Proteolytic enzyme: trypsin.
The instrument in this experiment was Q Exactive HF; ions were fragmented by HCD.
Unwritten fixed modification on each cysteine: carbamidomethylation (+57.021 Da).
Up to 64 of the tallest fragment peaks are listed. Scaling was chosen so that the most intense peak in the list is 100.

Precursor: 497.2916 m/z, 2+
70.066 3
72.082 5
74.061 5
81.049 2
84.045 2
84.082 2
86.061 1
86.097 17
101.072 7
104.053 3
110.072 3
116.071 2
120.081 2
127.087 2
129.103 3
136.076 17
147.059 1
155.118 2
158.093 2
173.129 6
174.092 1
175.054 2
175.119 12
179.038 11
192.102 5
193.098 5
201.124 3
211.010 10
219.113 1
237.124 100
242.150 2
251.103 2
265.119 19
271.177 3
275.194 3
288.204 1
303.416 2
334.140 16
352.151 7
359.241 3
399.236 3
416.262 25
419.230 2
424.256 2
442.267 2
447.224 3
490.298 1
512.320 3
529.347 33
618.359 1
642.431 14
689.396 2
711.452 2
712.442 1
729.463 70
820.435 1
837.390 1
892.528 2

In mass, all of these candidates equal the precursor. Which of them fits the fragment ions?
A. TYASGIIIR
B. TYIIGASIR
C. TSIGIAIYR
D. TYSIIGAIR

Selected: D, TYSIIGAIR.

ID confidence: 0.99
Peaks accounted for: 74.061 = a_1 | 86.097 = L/I immonium | 136.076 = Y immonium | 158.093 = y_1-NH3 | 173.129 = int. SI-CO | 175.119 = y_1 | 201.124 = int. SI | 237.124 = a_2 | 242.150 = int. IGA | 251.103 = int. YS | 265.119 = b_2 | 271.177 = y_2-NH3 | 288.204 = y_2 | 334.140 = b_3-H2O | 352.151 = b_3 | 359.241 = y_3 | 399.236 = y_4-NH3 | 416.262 = y_4 | 447.224 = b_4-H2O | 512.320 = y_5-NH3 | 529.347 = y_5 | 642.431 = y_6 | 711.452 = y_7-H2O | 712.442 = y_7-NH3 | 729.463 = y_7 | 892.528 = y_8